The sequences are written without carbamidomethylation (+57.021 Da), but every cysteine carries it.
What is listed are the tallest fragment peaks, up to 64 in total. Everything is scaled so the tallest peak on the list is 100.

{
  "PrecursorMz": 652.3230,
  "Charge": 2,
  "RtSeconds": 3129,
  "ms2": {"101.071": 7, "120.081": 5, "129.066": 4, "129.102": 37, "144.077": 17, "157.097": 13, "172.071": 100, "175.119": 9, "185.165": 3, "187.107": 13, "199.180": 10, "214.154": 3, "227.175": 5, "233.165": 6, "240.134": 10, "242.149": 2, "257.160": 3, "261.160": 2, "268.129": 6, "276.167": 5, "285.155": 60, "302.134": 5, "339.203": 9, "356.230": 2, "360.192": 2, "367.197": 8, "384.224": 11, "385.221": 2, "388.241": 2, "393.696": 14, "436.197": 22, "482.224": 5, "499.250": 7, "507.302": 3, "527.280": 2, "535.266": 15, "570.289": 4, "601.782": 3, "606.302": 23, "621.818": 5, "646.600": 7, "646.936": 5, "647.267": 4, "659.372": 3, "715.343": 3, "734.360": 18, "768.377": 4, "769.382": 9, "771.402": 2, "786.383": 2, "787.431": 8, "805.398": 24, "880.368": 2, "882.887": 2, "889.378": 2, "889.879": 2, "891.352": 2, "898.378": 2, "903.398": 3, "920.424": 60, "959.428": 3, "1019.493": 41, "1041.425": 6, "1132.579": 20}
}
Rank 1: [+43.0058]-QIVDAQAVCTR
Conf.: very high
Modifications: carbamylation on the N-terminus; Monoisotopic mass: 1302.6350 Da; Matched intensity: 69%; Bond coverage: 10 of 10; Protein: Protein PML (PML, P29590); Residues: 121-131; Stretches of unproven order: none
Identified fragments: 172.071 (b1), 920.424 (y8), 285.155 (b2), 1019.493 (y9), 805.398 (y7), 606.302 (y5), 436.197 (y3), 1132.579 (y10), 734.360 (y6), 144.077 (a1), 535.266 (y4), 384.224 (b3), 769.382 (b7), 175.119 (y1), 367.197 (b3-NH3), 499.250 (b4), 101.071 (imm(Q)), 268.129 (b2-NH3), 276.167 (y2), 482.224 (b4-NH3), 570.289 (b5), 903.398 (y8-NH3), 257.160 (a2), 356.230 (a3)

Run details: Origin (species): Homo sapiens. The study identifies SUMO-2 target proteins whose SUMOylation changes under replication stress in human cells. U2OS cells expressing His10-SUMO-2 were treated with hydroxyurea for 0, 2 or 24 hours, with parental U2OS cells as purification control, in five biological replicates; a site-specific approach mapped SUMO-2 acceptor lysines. Recorded for this sample: strain: U2OS; treatment: untreated; time: 0 h; extract: His10-SUMO-2 conjugate purification (denaturing). Cleavage enzyme: trypsin. Fragmentation by HCD.